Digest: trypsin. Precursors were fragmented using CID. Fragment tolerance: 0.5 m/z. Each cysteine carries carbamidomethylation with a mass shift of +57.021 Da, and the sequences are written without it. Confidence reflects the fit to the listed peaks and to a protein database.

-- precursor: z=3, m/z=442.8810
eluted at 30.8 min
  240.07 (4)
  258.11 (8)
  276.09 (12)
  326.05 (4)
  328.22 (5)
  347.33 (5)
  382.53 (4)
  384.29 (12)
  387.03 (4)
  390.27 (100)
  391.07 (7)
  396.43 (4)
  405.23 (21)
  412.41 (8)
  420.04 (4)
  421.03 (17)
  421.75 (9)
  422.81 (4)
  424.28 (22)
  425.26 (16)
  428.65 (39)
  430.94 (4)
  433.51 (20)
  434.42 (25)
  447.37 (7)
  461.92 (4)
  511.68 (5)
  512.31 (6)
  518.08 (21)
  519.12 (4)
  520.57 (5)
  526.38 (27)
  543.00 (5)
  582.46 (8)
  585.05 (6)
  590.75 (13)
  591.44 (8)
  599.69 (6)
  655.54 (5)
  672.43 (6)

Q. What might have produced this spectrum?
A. (carb)-DERVEHLEEK - probable

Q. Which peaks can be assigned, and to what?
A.
390.27	y9 3+
526.38	b8 2+
518.08	y4
405.23	y3
590.75	b9 2+
276.09	y2
258.11	y2-H2O
672.43	b5
519.12	y4 isotope